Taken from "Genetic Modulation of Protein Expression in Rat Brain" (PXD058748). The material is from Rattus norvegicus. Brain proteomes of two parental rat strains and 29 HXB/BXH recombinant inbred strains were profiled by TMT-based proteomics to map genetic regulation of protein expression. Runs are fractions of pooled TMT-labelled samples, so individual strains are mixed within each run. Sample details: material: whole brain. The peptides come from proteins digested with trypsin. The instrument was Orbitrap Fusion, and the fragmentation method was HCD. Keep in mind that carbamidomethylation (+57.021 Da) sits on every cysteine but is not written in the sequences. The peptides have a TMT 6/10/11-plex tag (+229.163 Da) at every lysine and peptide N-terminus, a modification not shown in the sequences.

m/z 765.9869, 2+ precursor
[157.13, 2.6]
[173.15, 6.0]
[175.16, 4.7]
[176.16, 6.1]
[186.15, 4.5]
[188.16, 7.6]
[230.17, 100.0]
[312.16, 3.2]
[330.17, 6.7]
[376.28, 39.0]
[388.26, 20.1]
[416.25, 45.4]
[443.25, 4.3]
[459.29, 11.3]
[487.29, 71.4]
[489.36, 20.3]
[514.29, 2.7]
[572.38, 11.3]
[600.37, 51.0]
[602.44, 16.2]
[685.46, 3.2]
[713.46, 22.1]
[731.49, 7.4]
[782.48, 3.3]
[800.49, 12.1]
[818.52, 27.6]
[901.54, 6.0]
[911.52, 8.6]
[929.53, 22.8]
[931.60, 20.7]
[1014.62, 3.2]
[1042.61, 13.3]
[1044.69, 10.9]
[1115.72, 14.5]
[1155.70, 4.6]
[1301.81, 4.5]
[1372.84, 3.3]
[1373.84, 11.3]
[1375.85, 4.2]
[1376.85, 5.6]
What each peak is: 376.28 is y1 +K; 489.36 is y2 +L; 602.44 is y3 +L; 731.49 is y4 +E; 818.52 is y5 +S; 931.60 is y6 +I; 1044.69 is y7 +I; 1115.72 is y8 +A; 416.25 is b1 +W; 487.29 is b2 +A; 600.37 is b3 +I; 713.46 is b4 +I; 800.49 is b5 +S; 929.53 is b6 +E; 1042.61 is b7 +L; 1155.70 is b8 +L; 782.48 is b5-H2O; 911.52 is b6-H2O; 388.26 is a1; 459.29 is a2; 572.38 is a3; 685.46 is a4; 901.54 is a6; 1014.62 is a7; 312.16 is int. ISE-H2O; 330.17 is int. ISE; 443.25 is int. IISE; 230.17 is cleaved tag
Top candidate: WAIISELLK - very strong, 99%
Monoisotopic mass: 1529.9587 Da
Error: +0.4 ppm
Explained intensity: 90%
Backbone bonds with an ion: 8 of 8
Stretches of unproven order: none